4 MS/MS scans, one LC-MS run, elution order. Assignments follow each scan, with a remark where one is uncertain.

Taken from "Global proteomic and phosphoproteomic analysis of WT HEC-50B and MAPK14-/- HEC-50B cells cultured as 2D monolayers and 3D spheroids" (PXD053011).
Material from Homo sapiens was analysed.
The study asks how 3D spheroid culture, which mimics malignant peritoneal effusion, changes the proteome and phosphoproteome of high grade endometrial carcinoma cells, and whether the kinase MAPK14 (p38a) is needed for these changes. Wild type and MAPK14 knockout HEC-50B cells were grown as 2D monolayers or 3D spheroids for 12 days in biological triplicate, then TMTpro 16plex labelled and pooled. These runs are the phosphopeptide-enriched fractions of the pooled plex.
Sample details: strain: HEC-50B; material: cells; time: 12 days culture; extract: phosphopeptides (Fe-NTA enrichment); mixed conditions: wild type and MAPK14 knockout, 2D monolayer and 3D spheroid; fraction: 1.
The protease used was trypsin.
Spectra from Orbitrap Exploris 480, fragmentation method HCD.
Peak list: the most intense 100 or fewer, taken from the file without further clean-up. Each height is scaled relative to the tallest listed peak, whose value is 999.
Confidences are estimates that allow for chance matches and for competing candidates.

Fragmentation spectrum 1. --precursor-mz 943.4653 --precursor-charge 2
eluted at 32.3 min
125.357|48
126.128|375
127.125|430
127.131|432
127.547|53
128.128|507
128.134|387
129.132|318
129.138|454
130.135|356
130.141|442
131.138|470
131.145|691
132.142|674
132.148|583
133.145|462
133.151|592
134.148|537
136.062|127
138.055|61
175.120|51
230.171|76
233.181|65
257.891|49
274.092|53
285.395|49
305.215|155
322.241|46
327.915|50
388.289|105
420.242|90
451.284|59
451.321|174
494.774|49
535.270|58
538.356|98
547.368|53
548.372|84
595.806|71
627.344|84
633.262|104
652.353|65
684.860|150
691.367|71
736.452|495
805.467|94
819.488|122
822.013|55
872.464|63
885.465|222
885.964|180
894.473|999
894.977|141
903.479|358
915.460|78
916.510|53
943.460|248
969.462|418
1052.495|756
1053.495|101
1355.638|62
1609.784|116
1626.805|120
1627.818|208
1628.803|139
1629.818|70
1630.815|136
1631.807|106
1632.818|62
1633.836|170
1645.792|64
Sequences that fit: {"[TMTpro]-DDRYDT[Phospho]PTSK[TMTpro]": 0.99}
Cleavages seen: 7 of 9; Protein match: Histone-lysine N-methyltransferase SETD2 (SETD2, Q9BYW2); Observed mass: 1884.916 Da; Stretches of unproven order: Y4-D5, P7-T8
Ions assigned:
tag reporter 126.128
tag reporter 127.125
tag reporter 127.131
tag reporter 128.128
tag reporter 128.134
tag reporter 129.132
tag reporter 129.138
tag reporter 130.135
tag reporter 130.141
tag reporter 131.138
tag reporter 131.145
tag reporter 132.142
tag reporter 132.148
tag reporter 133.145
tag reporter 133.151
tag reporter 134.148
intact tag 305.215
b1 420.242
y1 451.321
b2 535.270
y2 538.356
y8-H3PO4^2 627.344
y9-H3PO4^2 684.860
b3 691.367
y4 736.452
y5-H3PO4 819.488
parent-H3PO4^2 894.473
parent-H3PO4^2 M+1 894.977
parent^2 943.460
b5 969.462
b6-H3PO4 1052.495
b6-H3PO4 M+1 1053.495

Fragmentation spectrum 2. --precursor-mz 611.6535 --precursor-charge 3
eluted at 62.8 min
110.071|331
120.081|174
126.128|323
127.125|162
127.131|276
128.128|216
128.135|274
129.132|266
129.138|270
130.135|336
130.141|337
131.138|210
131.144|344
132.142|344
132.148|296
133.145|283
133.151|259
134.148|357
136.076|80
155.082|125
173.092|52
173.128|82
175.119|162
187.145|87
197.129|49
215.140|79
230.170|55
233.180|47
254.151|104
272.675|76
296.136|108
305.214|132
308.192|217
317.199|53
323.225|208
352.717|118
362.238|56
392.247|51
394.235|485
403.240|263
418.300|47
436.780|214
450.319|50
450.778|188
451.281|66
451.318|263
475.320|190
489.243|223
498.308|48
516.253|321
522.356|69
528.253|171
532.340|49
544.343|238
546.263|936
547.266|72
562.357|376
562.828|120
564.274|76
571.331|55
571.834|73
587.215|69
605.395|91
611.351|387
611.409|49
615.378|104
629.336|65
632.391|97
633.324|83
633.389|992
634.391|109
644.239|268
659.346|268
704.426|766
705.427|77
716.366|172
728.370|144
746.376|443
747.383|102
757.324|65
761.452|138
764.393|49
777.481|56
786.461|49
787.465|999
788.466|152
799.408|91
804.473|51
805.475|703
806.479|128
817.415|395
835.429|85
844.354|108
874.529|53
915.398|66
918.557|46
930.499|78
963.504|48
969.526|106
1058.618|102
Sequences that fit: {"[TMTpro]-GLSAATLASLGGTSS[Phospho]R": 0.60, "[TMTpro]-GLSAATLASLGGTS[Phospho]SR": 0.30, "[TMTpro]-GLSAATLASLGGT[Phospho]SSR": 0.10}
The fragments leave the site open.
Protein match: Leucine-rich repeat flightless-interacting protein 1 (LRRFIP1, Q32MZ4); Observed mass: 1831.939 Da
Ions assigned (first sequence):
tag reporter 126.128
tag reporter 127.125
tag reporter 127.131
tag reporter 128.128
tag reporter 128.135
tag reporter 129.132
tag reporter 129.138
tag reporter 130.135
tag reporter 130.141
tag reporter 131.138
tag reporter 131.144
tag reporter 132.142
tag reporter 132.148
tag reporter 133.145
tag reporter 133.151
tag reporter 134.148
internal-AT-H2O 155.082
internal-AT 173.092
y1 175.119
internal-TL-CO 187.145
internal-TL-H2O 197.129
internal-TL 215.140
intact tag 305.214
b1 362.238
b2 475.320
y5-H3PO4 489.243
b3-H2O 544.343
y6-H3PO4 546.263
y6-H3PO4 M+1 547.266
b3 562.357
y5 587.215
a4 605.395
b4-H2O 615.378
b4 633.389
b4 M+1 634.391
y6 644.239
y7-H3PO4 659.346
b5 704.426
b5 M+1 705.427
y8-H3PO4 746.376
y8-H3PO4 M+1 747.383
y7 757.324
a6 777.481
b6-H2O 787.465
b6-H2O M+1 788.466
b6 805.475
b6 M+1 806.479
y9-H3PO4 817.415
y8 844.354
y9 915.398
b7 918.557
y10-H3PO4 930.499
b9-H2O 1058.618

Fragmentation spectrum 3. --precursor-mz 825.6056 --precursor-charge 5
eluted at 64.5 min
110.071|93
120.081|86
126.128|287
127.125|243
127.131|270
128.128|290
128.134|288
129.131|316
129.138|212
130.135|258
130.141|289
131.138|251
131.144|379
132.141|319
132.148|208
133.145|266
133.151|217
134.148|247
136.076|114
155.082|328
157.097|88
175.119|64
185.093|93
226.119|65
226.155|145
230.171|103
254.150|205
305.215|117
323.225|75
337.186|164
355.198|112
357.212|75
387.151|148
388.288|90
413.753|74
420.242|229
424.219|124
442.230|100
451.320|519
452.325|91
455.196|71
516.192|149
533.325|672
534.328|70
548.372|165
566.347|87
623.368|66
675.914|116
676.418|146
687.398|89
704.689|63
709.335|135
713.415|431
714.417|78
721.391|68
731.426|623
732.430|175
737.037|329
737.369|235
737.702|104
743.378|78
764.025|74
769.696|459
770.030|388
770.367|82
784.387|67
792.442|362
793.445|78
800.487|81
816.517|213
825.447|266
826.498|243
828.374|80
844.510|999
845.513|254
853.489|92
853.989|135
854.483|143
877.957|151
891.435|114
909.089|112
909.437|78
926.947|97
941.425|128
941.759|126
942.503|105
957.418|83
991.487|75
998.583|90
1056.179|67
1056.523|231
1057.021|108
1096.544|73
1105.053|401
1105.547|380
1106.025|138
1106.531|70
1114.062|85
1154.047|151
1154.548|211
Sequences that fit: {"[TMTpro]-DLPTIPGVTSPSSDEPPM[Oxidation]EASQSHLRNS[Phospho]PEDK[TMTpro] selected as M+1": 0.55, "[TMTpro]-DLPTIP[Oxidation]GVTSPSSDEPPMEASQSHLRNS[Phospho]PEDK[TMTpro] selected as M+1": 0.20, "[TMTpro]-DLPTIPGVTSP[Oxidation]SSDEPPMEASQSHLRNS[Phospho]PEDK[TMTpro] selected as M+1": 0.15}
The fragments leave the site open.
Protein match: Eukaryotic translation initiation factor 4E-binding protein 1 (EIF4EBP1, Q13541); Observed mass: 4122.992 Da (M+1 peak)
Ions assigned (first sequence):
H immonium 110.071
tag reporter 126.128
tag reporter 127.125
tag reporter 127.131
tag reporter 128.128
tag reporter 128.134
tag reporter 129.131
tag reporter 129.138
tag reporter 130.135
tag reporter 130.141
tag reporter 131.138
tag reporter 131.144
tag reporter 132.141
tag reporter 132.148
tag reporter 133.145
tag reporter 133.151
tag reporter 134.148
internal-PGV 254.150
intact tag 305.215
internal-PGVT 355.198
internal-PSSD 387.151
b1 420.242
internal-PGVTS 442.230
y1 451.320
y1 M+1 452.325
internal-PSSDE 516.192
b2 533.325
b2 M+1 534.328
y2 566.347
b4-H2O 713.415
b4-H2O M+1 714.417
b4 731.426
b4 M+1 732.430
y4 792.442
y4 M+1 793.445
a5 816.517
b5 844.510
b5 M+1 845.513
y13-H3PO4^2 877.957
y12^2 891.435
y13^2 926.947
y5-H2O 941.425
b7 998.583

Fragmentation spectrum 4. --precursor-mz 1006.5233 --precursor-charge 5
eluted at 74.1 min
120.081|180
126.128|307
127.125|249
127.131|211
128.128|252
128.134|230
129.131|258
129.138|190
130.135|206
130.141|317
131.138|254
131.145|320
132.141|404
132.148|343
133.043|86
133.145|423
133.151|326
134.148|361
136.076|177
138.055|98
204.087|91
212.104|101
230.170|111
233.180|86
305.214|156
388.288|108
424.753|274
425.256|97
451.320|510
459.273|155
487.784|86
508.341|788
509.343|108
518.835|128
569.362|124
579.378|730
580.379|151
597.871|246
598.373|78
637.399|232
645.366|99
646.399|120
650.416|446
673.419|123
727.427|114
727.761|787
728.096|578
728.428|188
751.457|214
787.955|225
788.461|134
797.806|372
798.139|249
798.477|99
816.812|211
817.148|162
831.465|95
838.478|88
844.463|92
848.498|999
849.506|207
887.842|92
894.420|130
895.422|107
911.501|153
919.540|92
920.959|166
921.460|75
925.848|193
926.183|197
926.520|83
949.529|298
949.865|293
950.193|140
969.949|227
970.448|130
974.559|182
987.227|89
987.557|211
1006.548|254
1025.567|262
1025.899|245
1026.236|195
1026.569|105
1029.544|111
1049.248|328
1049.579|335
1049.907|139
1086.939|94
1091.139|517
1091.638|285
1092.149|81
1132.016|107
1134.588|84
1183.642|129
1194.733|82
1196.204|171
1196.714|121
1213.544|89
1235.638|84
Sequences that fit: {"[TMTpro]-K[TMTpro]EGITGPPADSSK[TMTpro]PIGPDDAIDALSSDFTC[Carbamidomethyl]GS[Phospho]PTAAGK[TMTpro] selected as M+1": 0.98}
Cleavages seen: 20 of 37; Protein match: Calpastatin (CAST, P20810); Observed mass: 5027.580 Da (M+1 peak); Stretches of unproven order: K1-I4, P8-D10, S12-K13, P14-I15, P17-D19, S25-P33
Ions assigned:
F immonium 120.081
tag reporter 126.128
tag reporter 127.125
tag reporter 127.131
tag reporter 128.128
tag reporter 128.134
tag reporter 129.131
tag reporter 129.138
tag reporter 130.135
tag reporter 130.141
tag reporter 131.138
tag reporter 131.145
tag reporter 132.141
tag reporter 132.148
C(cam) immonium 133.043
tag reporter 133.145
tag reporter 133.151
tag reporter 134.148
intact tag 305.214
y1 451.320
y7-H3PO4^2 459.273
y8-H3PO4^2 487.784
y2 508.341
y2 M+1 509.343
b4^2 518.835
b5^2 569.362
y3 579.378
y3 M+1 580.379
b6^2 597.871
b6^2 M+1 598.373
b7-H2O^2 637.399
b7^2 646.399
y4 650.416
b13^3 727.761
b13^3 M+1 728.096
b13^3 M+2 728.428
y5 751.457
b10^2 787.955
b10^2 M+1 788.461
b15^3 797.806
b15^3 M+1 798.139
b15^3 M+2 798.477
b16^3 816.812
b16^3 M+1 817.148
b11^2 831.465
b19^3 925.848
b19^3 M+1 926.183
b19^3 M+2 926.520
b20^3 949.529
b20^3 M+1 949.865
b20^3 M+2 950.193
y8-H3PO4 974.559
b21^3 987.227
b21^3 M+1 987.557
b22^3 1025.567
b22^3 M+1 1025.899
b22^3 M+2 1026.236
b22^3 M+3 1026.569
b23^3 1049.248
b23^3 M+1 1049.579
b23^3 M+2 1049.907
b24^3 1086.939
b13^2 1091.139
b13^2 M+1 1091.638
b13^2 M+2 1092.149
y9-H3PO4 1134.588
b6 1194.733
b15^2 1196.204
b15^2 M+1 1196.714
y10-H3PO4 1235.638